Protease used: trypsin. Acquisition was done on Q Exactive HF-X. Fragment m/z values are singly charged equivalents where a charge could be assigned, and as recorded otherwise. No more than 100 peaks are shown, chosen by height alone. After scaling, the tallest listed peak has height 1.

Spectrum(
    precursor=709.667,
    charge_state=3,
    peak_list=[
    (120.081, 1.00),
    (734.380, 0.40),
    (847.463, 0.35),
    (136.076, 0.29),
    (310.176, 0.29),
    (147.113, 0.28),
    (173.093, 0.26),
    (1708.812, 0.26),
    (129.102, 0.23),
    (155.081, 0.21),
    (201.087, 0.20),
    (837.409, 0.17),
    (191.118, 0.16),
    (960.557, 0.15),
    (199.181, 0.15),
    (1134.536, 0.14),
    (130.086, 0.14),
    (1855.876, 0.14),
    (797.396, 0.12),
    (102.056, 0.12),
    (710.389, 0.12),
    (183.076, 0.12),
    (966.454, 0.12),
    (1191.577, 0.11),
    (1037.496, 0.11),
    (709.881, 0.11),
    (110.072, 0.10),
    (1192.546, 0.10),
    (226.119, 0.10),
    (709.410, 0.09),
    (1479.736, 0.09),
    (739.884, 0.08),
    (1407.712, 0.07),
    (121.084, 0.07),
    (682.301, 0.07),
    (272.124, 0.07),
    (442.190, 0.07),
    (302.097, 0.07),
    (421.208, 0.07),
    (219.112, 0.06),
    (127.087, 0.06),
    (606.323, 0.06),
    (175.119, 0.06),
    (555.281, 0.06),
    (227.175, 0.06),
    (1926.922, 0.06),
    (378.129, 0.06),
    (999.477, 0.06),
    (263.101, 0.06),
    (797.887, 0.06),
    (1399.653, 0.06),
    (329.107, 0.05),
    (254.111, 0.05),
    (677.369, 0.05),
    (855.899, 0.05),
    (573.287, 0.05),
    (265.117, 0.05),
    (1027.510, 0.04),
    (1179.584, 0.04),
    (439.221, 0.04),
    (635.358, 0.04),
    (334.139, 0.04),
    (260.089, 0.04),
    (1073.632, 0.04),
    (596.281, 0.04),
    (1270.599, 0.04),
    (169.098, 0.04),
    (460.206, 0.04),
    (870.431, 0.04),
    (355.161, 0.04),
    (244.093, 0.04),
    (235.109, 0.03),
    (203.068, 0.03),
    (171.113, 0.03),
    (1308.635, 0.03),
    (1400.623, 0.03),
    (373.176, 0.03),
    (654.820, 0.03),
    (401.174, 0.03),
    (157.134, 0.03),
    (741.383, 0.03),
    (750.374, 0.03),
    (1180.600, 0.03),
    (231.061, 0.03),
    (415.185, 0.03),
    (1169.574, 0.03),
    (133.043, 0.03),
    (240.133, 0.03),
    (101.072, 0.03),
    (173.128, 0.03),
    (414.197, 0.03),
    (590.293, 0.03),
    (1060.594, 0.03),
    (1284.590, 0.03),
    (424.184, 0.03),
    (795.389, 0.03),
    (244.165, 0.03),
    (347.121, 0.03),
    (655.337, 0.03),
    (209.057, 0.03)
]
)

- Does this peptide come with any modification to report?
  No modifications to list.

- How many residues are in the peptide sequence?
  The peptide has 18 residues.

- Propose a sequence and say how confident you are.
  EAAFDDAVEERVINEEYK
Confidence in the match: 99%

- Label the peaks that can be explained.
  y1+ (147.113); y2+ (310.176); y3+ (439.221); y5+ (682.301); y6+ (795.389); y9+ (1179.584); y9++ (590.293); y10+ (1308.635); y10++ (654.820); y11+ (1407.712); y12++ (739.884); y13++ (797.396); y14+ (1708.812); y15+ (1855.876); y16+ (1926.922); y17++ (999.477); b2+ (201.087); b3+ (272.124); y1-H2O+ (129.102); y1-NH3+ (130.086); y3-H2O+ (421.208); b2-H2O+ (183.076); b3-H2O+ (254.111); b4-H2O+ (401.174); a1+ (102.056); a2+ (173.093); internal-AV (171.113); internal-AF-CO (191.118); internal-DD-CO (203.068); internal-AF (219.112); internal-DD (231.061); internal-FD-CO (235.109); internal-NE (244.093); internal-FD (263.101); internal-DDA (302.097); internal-AFD (334.139); internal-FDD (378.129); internal-DAVE (415.185); imm. F (120.081); imm. Y (136.076); imm. F isotope (121.084)

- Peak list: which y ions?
  y1, y2, y3, y5, y6, y9, y10, y11, y12, y13, y14, y15, y16 and y17.

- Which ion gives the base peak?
  m/z 120.081, ion imm. F, the immonium ion of phenylalanine.